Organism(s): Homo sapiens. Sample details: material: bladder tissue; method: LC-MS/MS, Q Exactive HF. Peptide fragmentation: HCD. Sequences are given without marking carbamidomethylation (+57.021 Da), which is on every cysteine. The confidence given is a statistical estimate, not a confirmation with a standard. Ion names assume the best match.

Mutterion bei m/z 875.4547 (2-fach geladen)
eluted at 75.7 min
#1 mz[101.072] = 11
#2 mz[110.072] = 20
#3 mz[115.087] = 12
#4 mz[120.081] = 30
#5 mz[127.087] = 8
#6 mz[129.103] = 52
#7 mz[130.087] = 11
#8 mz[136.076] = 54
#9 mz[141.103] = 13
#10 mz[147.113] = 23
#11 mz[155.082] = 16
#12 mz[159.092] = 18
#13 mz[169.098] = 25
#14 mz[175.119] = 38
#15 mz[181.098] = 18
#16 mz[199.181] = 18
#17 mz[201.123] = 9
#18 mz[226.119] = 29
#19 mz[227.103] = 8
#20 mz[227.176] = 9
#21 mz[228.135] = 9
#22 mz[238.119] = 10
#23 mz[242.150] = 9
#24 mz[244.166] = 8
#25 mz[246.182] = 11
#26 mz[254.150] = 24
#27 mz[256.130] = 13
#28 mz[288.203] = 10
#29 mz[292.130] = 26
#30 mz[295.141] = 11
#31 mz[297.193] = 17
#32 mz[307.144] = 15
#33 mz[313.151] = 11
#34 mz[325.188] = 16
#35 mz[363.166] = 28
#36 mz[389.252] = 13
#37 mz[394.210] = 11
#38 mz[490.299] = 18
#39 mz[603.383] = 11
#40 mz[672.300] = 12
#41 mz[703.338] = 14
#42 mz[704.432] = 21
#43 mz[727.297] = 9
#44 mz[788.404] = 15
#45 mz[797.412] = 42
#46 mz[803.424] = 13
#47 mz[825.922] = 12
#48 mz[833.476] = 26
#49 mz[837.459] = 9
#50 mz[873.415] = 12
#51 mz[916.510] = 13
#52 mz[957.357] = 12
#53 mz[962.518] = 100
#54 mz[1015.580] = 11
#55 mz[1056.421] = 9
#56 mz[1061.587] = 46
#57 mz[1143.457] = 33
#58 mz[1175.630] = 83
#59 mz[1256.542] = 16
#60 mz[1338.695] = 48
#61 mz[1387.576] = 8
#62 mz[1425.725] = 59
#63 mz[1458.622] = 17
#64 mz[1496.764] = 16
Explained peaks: 127.087 int. GP-CO, 129.103 a2, 136.076 immonium Y, 141.103 int. PA-CO, 155.082 int. GP, 169.098 int. PA, 175.119 y1, 226.119 int. GPA, 238.119 int. PAS-H2O, 254.150 b3, 256.130 int. PAS, 288.203 y2, 297.193 a4, 313.151 int. GPAS, 325.188 b4, 389.252 y3, 394.210 b5-H2O, 490.299 y4, 603.383 y5, 672.300 b7-NH3, 704.432 y6, 797.412 y14++, 825.922 y15++, 833.476 y7, 962.518 y8, 1061.587 y9, 1175.630 y10, 1338.695 y11, 1425.725 y12, 1496.764 y13
Rank 1: VGPASYNVEETLTTLR (very strong)
Modifications: none
Monoisotopic mass: 1748.8945 Da
Matched intensity: 63%
Protein match: Kinesin-like protein KIF3B (KIF3B, O15066)
Observed mass: 1748.895 Da